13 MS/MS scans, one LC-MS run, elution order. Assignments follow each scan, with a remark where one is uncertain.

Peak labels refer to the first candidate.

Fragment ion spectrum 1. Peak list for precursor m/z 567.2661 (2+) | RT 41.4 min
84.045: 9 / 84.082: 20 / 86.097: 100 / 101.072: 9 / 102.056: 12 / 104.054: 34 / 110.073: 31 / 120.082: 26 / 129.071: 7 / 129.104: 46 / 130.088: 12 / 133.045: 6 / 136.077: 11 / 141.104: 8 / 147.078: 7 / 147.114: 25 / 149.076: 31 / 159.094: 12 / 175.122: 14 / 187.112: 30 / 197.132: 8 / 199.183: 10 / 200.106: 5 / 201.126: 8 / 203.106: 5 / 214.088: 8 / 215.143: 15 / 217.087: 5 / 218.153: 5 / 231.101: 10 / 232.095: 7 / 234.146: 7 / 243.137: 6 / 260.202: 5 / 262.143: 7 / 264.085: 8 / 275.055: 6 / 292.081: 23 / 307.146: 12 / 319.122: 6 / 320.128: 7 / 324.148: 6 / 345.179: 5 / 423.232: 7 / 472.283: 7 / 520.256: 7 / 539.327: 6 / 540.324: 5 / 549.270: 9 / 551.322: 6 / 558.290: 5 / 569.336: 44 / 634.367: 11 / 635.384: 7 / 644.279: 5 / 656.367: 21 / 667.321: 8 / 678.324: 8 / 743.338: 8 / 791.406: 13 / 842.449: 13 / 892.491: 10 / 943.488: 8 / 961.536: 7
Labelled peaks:
* 147.114 = y1
* 262.143 = y2
* 472.283 = y4
* 569.336 = y5
* 656.367 = y6
* 842.449 = y7
* 292.081 = b2
* 129.104 = y1-18
* 130.088 = y1-17
* 551.322 = y5-18
* 264.085 = a2
* 84.082 = Imm-K-17
* 86.097 = Imm-L/I
* 104.054 = Imm-M
* 133.045 = Imm-C(cam)
* 159.094 = Imm-W
Match: MC(cam)WSPPLDK
Confidence in the match: 99%
Lower-ranked matches: nothing close
Molecular formula: C50H76N12O14S2
Error: +11.6 ppm
Intensity explained: 45%
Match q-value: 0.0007
Protein: Glutaminase kidney isoform, mitochondrial (GLS, O94925)
Species: Homo sapiens
Specificity: one end was not made by the enzyme

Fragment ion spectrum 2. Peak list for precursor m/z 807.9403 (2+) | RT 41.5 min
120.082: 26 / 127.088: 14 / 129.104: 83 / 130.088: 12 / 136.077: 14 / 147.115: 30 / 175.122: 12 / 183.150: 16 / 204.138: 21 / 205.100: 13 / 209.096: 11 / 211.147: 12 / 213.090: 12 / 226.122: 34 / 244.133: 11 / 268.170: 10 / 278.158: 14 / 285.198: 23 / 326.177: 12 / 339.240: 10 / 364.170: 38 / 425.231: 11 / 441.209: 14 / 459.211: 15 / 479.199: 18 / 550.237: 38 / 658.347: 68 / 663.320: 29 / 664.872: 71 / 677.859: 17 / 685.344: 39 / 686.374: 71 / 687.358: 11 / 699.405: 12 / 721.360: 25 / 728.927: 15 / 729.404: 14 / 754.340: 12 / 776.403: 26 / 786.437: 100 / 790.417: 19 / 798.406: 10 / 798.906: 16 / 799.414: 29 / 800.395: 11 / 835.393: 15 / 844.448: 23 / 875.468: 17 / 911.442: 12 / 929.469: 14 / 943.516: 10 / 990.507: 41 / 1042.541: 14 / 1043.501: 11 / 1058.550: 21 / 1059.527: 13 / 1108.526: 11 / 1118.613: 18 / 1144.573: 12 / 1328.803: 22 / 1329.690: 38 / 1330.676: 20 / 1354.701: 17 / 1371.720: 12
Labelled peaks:
* 147.115 = y1
* 204.138 = y2
* 364.170 = y3
* 479.199 = y4
* 550.237 = y5
* 663.320 = y6
* 776.403 = y7
* 875.468 = y8
* 990.507 = y9
* 686.374 = y12^2
* 244.133 = b2
* 129.104 = y1-18
* 130.088 = y1-17
* 1144.573 = y10-17
* 1354.701 = y12-17
* 677.859 = y12-17^2
* 226.122 = b2-18
* 799.414 = prec-17^2
Match: DKPLK(carb)DVIIADC(cam)GK
Confidence in the match: 75%
Lower-ranked matches: DK(carb)PLKDVIIADC(cam)GK (10%)
The site of the modification is ambiguous.
Protein: Peptidyl-prolyl cis-trans isomerase B (PPIB, P23284)
Species: Homo sapiens

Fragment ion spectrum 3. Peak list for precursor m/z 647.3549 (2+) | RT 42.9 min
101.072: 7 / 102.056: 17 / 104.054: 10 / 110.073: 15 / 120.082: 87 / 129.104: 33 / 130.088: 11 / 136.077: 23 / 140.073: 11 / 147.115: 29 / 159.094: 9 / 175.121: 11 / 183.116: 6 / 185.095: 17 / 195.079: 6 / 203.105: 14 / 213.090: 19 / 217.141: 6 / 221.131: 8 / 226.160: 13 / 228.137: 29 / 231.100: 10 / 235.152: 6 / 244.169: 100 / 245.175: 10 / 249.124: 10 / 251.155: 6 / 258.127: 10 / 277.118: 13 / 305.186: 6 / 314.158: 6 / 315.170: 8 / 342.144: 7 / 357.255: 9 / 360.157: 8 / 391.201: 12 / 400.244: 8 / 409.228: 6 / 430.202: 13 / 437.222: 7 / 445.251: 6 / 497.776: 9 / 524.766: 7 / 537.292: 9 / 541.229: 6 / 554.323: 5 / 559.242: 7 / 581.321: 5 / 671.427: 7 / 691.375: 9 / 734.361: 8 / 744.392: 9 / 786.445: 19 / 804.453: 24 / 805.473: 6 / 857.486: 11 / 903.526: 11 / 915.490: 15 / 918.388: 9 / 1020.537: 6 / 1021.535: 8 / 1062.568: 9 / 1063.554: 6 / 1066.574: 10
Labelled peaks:
* 147.115 = y1
* 305.186 = y3
* 581.321 = y5
* 744.392 = y6
* 857.486 = y7
* 497.776 = y8^2
* 554.323 = y9^2
* 437.222 = b4
* 129.104 = y1-18
* 130.088 = y1-17
* 110.073 = Imm-H
* 136.077 = Imm-Y
Match: ADLHLYLYSAK
Confidence in the match: 95%
Lower-ranked matches: nothing close
Molecular formula: C61H92N14O17
Error: +14.5 ppm
Intensity explained: 19%
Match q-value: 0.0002
Protein: Glycine--tRNA ligase (GARS1, P41250)
Species: Homo sapiens
Specificity: one end was not made by the enzyme

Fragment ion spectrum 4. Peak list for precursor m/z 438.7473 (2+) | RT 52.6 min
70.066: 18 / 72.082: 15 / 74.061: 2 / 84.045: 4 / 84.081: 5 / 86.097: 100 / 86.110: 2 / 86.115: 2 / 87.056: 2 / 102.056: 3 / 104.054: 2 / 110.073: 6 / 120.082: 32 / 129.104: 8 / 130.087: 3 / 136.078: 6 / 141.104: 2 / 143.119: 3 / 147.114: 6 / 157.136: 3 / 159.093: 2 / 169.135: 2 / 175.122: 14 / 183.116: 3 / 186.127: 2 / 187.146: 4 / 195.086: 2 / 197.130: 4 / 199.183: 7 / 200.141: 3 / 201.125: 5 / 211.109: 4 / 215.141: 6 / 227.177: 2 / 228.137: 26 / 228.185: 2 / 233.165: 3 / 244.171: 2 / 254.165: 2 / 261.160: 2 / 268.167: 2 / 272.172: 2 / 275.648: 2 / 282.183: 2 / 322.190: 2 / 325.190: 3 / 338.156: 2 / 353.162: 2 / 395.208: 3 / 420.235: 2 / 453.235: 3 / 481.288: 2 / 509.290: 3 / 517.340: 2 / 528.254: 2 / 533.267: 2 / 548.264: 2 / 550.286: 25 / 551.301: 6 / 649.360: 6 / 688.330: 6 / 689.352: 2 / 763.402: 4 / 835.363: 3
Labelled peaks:
* 175.122 = y1
* 322.190 = y2
* 453.235 = y3
* 550.286 = y4
* 275.648 = y4^2
* 649.360 = y5
* 763.402 = y6
* 228.137 = b2
* 533.267 = y4-17
* 211.109 = b2-17
* 200.141 = a2
* 169.135 = int VP-28
* 197.130 = int VP
* 70.066 = Imm-P
* 72.082 = Imm-V
* 86.097 = Imm-L/I
* 87.056 = Imm-N
* 104.054 = Imm-M
* 120.082 = Imm-F
Match: LNVPMFR
Confidence in the match: 99%
Lower-ranked matches: nothing close
Molecular formula: C40H65N11O9S
Error: +12.9 ppm
Intensity explained: 65%
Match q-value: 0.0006
Protein: Exportin-1 (XPO1, O14980)
Species: Homo sapiens
Specificity: one end was not made by the enzyme

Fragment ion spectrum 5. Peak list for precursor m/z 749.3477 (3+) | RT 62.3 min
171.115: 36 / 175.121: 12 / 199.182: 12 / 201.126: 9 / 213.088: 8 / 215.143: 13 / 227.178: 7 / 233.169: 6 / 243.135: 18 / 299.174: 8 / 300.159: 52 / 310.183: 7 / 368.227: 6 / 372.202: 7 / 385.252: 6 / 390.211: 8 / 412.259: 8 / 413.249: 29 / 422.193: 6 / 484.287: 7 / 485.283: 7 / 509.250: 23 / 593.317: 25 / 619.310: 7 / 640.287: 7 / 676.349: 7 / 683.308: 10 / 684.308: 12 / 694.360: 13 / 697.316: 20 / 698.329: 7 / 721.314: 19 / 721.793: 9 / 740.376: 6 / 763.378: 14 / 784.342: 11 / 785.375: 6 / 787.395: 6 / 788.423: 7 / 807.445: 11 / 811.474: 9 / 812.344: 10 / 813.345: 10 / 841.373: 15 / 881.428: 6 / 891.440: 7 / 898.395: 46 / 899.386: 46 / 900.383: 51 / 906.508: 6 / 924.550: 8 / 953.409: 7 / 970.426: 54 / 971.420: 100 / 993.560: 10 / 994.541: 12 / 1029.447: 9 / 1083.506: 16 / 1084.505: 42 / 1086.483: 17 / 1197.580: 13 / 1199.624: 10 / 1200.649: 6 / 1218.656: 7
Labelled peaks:
* 175.121 = y1
* 509.250 = y5
* 640.287 = y6
* 697.316 = y7
* 784.342 = y8
* 841.373 = y9
* 898.395 = y10
* 1029.447 = y11
* 721.314 = y17^2
* 243.135 = b2
* 390.211 = b3
* 372.202 = b3-18
* 485.283 = b4-18
* 787.395 = b7-18
* 215.143 = a2
Match: ELFLNSTPGGGSGMGGSGMGGYGR
Confidence in the match: 90%
Lower-ranked matches: nothing close
Molecular formula: C93H144N28O33S2
Error: +14.3 ppm
Intensity explained: 22%
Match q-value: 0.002
Protein: Heterogeneous nuclear ribonucleoprotein H3 (HNRNPH3, P31942)
Species: Homo sapiens
Specificity: one end was not made by the enzyme

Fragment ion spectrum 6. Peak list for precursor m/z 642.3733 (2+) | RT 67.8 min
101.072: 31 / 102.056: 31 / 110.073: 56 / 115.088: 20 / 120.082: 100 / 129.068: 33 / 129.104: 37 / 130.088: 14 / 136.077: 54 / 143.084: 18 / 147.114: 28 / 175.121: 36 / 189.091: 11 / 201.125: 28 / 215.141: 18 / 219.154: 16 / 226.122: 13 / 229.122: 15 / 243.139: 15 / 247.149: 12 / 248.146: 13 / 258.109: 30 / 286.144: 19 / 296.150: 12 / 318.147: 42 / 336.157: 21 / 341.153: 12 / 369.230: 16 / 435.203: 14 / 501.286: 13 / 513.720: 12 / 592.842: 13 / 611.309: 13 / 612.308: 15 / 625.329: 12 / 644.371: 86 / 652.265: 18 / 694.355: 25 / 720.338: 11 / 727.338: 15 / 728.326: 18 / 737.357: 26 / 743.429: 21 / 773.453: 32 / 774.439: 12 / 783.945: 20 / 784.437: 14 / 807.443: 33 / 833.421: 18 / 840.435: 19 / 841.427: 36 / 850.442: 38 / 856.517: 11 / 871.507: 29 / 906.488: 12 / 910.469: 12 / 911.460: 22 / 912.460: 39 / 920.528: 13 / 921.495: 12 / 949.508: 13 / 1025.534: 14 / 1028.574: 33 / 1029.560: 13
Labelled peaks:
* 147.114 = y1
* 644.371 = y6
* 743.429 = y7
* 856.517 = y8
* 1028.574 = y10
* 143.084 = b2
* 129.104 = y1-18
* 130.088 = y1-17
* 115.088 = a2
* 102.056 = Imm-E
Match: AALGDLVPSAELK
Confidence in the match: 99%
Lower-ranked matches: nothing close
Molecular formula: C57H98N14O19
Error: +14.6 ppm
Intensity explained: 20%
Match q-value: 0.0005
Protein: TBC1 domain family member 2A (TBC1D2, Q9BYX2)
Species: Homo sapiens
Specificity: one end was not made by the enzyme

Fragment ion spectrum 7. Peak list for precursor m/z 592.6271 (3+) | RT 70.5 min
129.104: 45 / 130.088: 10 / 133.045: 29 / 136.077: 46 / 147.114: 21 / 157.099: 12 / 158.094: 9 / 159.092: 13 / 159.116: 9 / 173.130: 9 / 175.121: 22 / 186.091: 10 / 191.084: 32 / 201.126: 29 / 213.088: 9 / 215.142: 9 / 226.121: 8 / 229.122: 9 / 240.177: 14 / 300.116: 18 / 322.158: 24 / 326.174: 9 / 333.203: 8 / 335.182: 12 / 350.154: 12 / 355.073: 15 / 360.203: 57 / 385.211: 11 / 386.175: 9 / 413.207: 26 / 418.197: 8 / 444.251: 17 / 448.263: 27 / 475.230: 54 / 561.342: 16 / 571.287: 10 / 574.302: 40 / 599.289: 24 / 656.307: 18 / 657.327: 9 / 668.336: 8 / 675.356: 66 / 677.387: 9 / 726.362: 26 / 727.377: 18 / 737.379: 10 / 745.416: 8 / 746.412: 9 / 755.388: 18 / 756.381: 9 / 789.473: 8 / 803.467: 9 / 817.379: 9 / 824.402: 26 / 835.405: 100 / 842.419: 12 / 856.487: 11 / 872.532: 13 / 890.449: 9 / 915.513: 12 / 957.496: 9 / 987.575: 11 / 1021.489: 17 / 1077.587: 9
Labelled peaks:
* 175.121 = y1
* 360.203 = y3
* 475.230 = y4
* 574.302 = y5
* 675.356 = y6
* 418.197 = y7^2
* 1021.489 = y9
* 413.207 = b4
* 599.289 = b5
* 656.307 = b6
* 755.388 = b7
* 842.419 = b8
* 158.094 = y1-17
* 817.379 = y7-18
* 737.379 = b7-18
* 824.402 = b8-18
* 157.099 = a2
* 385.211 = a4
* 326.174 = int PDL
* 133.045 = Imm-C(cam)
* 159.092 = Imm-W
Match: SPDLWGVSVC(cam)TVDGQR
Confidence in the match: 99%
Lower-ranked matches: nothing close
Molecular formula: C75H118N22O26S
Error: +16.1 ppm
Intensity explained: 41%
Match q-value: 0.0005
Protein: Glutaminase kidney isoform, mitochondrial (GLS, O94925)
Species: Homo sapiens
Specificity: one end was not made by the enzyme

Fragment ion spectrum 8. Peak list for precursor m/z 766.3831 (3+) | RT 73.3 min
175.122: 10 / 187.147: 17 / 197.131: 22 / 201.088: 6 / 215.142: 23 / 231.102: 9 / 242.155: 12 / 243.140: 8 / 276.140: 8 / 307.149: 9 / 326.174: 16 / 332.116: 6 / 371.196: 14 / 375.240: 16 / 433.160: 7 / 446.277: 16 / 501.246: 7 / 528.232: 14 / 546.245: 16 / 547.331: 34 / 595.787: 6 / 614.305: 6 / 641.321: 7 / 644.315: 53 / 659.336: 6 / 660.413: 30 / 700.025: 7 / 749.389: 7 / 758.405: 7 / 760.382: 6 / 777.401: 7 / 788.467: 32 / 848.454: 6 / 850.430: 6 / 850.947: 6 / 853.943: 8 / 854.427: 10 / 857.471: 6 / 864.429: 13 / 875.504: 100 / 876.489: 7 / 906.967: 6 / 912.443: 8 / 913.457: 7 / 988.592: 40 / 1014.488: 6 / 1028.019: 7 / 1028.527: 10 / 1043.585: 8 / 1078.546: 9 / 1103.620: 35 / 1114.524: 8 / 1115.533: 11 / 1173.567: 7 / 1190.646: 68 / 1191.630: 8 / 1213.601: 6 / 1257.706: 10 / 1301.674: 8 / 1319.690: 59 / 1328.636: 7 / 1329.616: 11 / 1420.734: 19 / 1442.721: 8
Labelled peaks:
* 307.149 = y2
* 777.401 = y6
* 864.429 = y7
* 501.246 = y8^2
* 853.943 = y15^2
* 201.088 = b2
* 912.443 = b8
* 760.382 = prec-18^3
Match: EAFGWHAIIVDGHSVEELC(cam)K
Confidence in the match: 65%
Lower-ranked matches: nothing close

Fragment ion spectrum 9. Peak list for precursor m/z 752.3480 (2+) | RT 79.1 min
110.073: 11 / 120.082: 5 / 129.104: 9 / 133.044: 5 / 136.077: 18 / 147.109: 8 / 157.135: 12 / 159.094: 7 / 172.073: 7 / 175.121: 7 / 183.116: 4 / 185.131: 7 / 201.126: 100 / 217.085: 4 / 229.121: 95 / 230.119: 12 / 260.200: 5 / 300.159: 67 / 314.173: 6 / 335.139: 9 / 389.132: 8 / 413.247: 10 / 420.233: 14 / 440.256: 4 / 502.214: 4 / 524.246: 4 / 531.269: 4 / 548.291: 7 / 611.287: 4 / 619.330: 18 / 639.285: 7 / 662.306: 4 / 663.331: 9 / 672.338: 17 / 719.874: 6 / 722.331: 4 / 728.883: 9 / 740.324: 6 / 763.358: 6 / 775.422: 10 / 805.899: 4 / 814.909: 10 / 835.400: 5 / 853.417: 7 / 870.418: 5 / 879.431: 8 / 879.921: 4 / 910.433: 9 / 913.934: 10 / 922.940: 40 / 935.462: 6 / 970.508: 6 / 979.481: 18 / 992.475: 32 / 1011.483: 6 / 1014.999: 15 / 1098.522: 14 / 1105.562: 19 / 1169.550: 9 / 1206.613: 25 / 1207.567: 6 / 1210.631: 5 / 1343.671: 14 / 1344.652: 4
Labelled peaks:
* 175.121 = y1
* 662.306 = y4
* 763.358 = y5
* 910.433 = y6
* 1011.483 = y7
* 1098.522 = y8
* 1169.550 = y9
* 172.073 = b2
* 335.139 = b3
* 120.082 = Imm-F
* 136.077 = Imm-Y
* 159.094 = Imm-W
Match: GNYASTFTWWDR
Confidence in the match: 90%
Lower-ranked matches: nothing close
Molecular formula: C70H90N18O20
Error: +15.7 ppm
Intensity explained: 12%
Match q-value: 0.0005
Protein: Methylsterol monooxygenase 1 (MSMO1, Q15800)
Species: Homo sapiens
Specificity: one end was not made by the enzyme

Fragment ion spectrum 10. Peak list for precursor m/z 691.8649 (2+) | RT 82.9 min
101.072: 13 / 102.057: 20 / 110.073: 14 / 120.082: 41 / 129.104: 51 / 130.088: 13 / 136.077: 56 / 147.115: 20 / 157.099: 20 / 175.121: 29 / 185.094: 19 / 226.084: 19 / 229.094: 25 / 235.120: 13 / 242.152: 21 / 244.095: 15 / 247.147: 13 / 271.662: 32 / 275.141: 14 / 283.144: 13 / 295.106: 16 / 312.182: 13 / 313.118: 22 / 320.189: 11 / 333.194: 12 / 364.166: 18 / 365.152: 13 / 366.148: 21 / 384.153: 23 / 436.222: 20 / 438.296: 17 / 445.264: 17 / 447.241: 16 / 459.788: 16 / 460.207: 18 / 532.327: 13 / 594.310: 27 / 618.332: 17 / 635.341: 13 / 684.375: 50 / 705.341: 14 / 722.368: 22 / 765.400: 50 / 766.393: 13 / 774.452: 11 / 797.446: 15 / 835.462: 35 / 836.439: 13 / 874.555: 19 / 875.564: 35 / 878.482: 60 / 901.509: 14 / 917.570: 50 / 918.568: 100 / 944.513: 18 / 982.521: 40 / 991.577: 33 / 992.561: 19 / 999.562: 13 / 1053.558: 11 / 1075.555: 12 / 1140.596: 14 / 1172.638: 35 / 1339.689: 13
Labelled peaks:
* 175.121 = y1
* 878.482 = y7
* 991.577 = y8
* 229.094 = b3
* 618.332 = b6
* 765.400 = b7
* 102.057 = Imm-E
* 120.082 = Imm-F
* 136.077 = Imm-Y
Match: GGNYLLFNLSER
Confidence in the match: 65%
Lower-ranked matches: nothing close

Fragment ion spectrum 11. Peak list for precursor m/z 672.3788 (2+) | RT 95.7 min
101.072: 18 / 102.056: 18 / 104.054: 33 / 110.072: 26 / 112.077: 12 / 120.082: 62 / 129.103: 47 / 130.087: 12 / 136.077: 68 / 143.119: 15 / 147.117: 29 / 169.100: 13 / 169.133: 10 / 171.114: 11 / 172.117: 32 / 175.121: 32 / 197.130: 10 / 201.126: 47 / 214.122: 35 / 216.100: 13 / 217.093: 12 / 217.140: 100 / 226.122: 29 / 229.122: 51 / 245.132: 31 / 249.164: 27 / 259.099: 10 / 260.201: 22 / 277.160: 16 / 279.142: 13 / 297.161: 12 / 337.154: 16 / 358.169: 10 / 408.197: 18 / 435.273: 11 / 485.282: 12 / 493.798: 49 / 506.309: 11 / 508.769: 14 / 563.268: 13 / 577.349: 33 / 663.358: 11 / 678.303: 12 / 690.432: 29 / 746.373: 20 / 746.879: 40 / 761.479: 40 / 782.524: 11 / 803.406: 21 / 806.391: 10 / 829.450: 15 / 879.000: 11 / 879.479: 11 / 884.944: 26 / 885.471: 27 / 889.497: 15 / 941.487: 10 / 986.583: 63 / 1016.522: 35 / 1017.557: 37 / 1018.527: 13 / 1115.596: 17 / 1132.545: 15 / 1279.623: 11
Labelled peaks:
* 175.121 = y1
* 435.273 = y3
* 506.309 = y4
* 577.349 = y5
* 690.432 = y6
* 761.479 = y7
* 986.583 = y9
* 493.798 = y9^2
* 229.122 = b2
* 485.282 = y9-17^2
* 201.126 = a2
* 663.358 = prec-18^2
* 101.072 = Imm-Q
* 102.056 = Imm-E
* 120.082 = Imm-F
Match: VEEPQALAAFLR
Confidence in the match: 99%
Lower-ranked matches: nothing close
Molecular formula: C61H98N16O18
Error: +13.8 ppm
Intensity explained: 31%
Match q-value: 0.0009
Protein: Glutamate-rich WD repeat-containing protein 1 (GRWD1, Q9BQ67)
Species: Homo sapiens
Specificity: one end was not made by the enzyme

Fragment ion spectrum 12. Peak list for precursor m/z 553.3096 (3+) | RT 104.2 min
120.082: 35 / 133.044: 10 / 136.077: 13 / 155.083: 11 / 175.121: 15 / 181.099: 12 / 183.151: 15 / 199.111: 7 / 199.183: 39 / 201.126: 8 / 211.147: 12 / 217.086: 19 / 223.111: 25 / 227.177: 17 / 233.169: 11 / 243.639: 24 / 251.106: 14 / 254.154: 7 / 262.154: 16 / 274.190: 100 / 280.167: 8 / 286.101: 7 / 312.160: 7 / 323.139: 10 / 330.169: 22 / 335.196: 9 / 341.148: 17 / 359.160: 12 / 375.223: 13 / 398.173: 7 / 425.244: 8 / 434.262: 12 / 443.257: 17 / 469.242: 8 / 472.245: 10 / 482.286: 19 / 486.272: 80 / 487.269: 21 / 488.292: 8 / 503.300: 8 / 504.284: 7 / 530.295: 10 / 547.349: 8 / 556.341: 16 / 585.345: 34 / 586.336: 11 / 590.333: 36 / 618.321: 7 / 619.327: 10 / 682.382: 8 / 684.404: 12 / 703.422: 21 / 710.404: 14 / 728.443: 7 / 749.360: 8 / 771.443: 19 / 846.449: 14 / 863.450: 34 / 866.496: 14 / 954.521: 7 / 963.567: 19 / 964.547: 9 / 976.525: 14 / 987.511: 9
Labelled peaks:
* 335.196 = y3
* 434.262 = y4
* 547.349 = y5
* 710.404 = y6
* 866.496 = y8
* 963.567 = y9
* 482.286 = y9^2
* 251.106 = b2
* 398.173 = b3
* 425.244 = y8-17^2
* 223.111 = a2
* 120.082 = Imm-F
* 136.077 = Imm-Y
Match: SYFPTVPGVYIVSTK
Confidence in the match: 85%
Lower-ranked matches: nothing close
Molecular formula: C80H120N16O22
Error: +18.5 ppm
Intensity explained: 19%
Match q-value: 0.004
Protein: Filamin-B (FLNB, O75369)
Species: Homo sapiens
Specificity: one end was not made by the enzyme

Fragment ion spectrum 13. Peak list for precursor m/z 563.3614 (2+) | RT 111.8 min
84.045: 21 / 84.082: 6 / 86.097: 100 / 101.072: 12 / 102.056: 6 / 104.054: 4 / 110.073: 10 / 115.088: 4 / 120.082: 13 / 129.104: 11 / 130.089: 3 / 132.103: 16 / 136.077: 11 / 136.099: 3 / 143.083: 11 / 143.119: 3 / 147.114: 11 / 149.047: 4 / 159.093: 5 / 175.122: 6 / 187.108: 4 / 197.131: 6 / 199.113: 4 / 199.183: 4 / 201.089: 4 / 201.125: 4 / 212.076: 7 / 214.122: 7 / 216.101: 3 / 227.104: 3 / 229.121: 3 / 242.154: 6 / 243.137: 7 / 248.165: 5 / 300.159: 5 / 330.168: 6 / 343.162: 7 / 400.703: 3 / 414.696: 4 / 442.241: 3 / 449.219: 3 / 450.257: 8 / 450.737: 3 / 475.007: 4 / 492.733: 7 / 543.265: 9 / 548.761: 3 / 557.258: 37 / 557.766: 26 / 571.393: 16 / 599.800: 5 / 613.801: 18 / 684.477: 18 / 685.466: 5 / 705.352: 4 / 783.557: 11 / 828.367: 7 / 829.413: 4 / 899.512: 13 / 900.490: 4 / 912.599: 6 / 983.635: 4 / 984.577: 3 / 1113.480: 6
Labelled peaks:
* 175.122 = y1
* 571.393 = y5
* 684.477 = y6
* 783.557 = y7
* 912.599 = y8
* 983.635 = y9
* 143.083 = b2
* 214.122 = b3
* 343.162 = b4
* 442.241 = b5
* 115.088 = a2
* 300.159 = int AEV
* 84.045 = Imm-E-18
* 86.097 = Imm-L/I
* 102.056 = Imm-E
Match: AAAEVLGLILR
Confidence in the match: 99%
Lower-ranked matches: nothing close
Molecular formula: C51H92N14O14
Error: +14.6 ppm
Intensity explained: 39%
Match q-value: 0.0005
Protein: DNA-dependent protein kinase catalytic subunit (PRKDC, P78527)
Species: Homo sapiens
Specificity: one end was not made by the enzyme

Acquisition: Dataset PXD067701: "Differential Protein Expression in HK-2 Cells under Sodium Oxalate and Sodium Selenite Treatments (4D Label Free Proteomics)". Species: Homo sapiens. Recorded for this sample: strain: HK-2; material: cells. Peptides were produced with trypsin as the protease. Instrument = Q Exactive; fragmentation = HCD.